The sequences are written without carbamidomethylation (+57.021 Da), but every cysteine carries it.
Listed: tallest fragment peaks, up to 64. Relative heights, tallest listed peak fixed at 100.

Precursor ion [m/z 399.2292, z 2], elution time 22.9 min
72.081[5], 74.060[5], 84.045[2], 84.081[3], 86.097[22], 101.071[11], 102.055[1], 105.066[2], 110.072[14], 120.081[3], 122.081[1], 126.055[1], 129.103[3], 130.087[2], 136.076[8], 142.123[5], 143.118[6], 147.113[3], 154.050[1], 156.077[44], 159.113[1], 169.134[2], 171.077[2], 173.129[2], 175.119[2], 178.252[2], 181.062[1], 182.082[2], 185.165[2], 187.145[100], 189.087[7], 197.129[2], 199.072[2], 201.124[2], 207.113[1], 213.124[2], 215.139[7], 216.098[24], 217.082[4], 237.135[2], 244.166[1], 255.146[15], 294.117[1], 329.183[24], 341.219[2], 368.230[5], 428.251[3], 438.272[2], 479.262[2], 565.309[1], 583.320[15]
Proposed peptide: TISQLVH (prob. 90%)
Mods: none; Theoretical neutral mass: 796.4443 Da; Intensity explained: 81%; Bond coverage: 4 of 6; From protein: Ribosomal RNA processing protein 1 homolog A (RRP1, P56182); Species: Homo sapiens; Precursor neutral mass: 796.444 Da
Fragment assignments:
187.145: a2+
156.077: y1+
216.098: internal-SQ
329.183: internal-ISQ
86.097: Imm-L/I
255.146: y2+
583.320: y5+
110.072: Imm-H
101.071: Imm-Q
215.139: b2+
74.060: a1+
368.230: y3+
72.081: Imm-V
428.251: internal-SQLV
84.045: Imm-Q-NH3
173.129: internal-IS-CO
341.219: internal-QLV
237.135: y2-H2O+
201.124: internal-IS
197.129: b2-H2O+
479.262: y4-NH3+
565.309: y5-H2O+

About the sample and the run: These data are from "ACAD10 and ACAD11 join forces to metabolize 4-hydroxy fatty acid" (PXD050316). Taxonomy: Homo sapiens. The sample: material: cell lysate affinity pull-down; extract: anti-HA pull-down. The protein sample was treated with trypsin for digestion. Fragment spectra were generated by HCD and measured on Orbitrap Fusion Lumos.